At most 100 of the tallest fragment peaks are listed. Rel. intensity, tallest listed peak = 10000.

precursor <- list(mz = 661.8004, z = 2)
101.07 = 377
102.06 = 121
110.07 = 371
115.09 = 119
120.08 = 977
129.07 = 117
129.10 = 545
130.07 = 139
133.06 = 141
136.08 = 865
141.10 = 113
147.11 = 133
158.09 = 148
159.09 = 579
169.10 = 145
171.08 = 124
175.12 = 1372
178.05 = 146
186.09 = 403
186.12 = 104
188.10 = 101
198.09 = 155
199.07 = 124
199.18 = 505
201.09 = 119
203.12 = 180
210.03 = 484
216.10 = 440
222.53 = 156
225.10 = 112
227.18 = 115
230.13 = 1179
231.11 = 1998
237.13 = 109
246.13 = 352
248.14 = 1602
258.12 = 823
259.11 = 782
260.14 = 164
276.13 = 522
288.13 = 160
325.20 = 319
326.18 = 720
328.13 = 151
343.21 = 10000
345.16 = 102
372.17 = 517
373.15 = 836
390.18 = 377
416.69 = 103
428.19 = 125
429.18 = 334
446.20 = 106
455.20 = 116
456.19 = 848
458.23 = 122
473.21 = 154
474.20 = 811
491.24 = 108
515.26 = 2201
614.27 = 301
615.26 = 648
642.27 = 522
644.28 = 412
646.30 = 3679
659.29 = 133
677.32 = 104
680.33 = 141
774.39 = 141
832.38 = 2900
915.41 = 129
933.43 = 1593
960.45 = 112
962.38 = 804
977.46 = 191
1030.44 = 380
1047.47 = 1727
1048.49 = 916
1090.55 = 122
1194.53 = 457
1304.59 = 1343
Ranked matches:
1. QFNTWMGDPAR	0.99
Formula: C58H83N17O17S
Calculated mass: 1321.5874 Da
Mass error: -0.8 ppm
Backbone bonds with an ion: 9 of 10
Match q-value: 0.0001
Precursor neutral mass: 1321.586 Da
Order not shown by the fragments: P9-A10
Identified fragments: 101.07 a1, 120.08 imm(F), 141.10 internal-PA-CO, 158.09 y1-NH3, 159.09 imm(W), 169.10 internal-PA, 175.12 y1, 188.10 internal-NT-CO, 198.09 internal-NT-H2O, 216.10 internal-NT, 248.14 a2, 258.12 b2-H2O, 259.11 b2-NH3, 260.14 internal-TW-CO, 276.13 b2, 288.13 internal-TW, 325.20 y3-H2O, 326.18 y3-NH3, 343.21 y3, 372.17 b3-H2O, 373.15 b3-NH3, 390.18 b3, 416.69 y7++, 458.23 y4, 473.21 b4-H2O, 474.20 b4-NH3, 515.26 y5, 646.30 y6, 659.29 b5-H2O, 832.38 y7, 915.41 y8-H2O, 933.43 y8, 962.38 b8-H2O, 1030.44 y9-NH3, 1047.47 y9, 1194.53 y10

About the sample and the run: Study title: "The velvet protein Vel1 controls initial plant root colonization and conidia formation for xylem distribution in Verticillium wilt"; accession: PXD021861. Material from Verticillium dahliae JR2 was analysed. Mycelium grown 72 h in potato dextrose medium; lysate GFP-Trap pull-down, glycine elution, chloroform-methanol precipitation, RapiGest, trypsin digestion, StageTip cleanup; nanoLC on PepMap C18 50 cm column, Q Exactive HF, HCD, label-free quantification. Recorded for this sample: strain: JR2; material: mycelium; medium: potato dextrose medium; time: 72 h growth; extract: GFP-Trap affinity pull-down. Proteolysis was carried out with trypsin. Mass spectrometer used: Q Exactive HF. These are deconvoluted peaks, so an ion of higher charge, the precursor included, can appear at its 1+ m/z.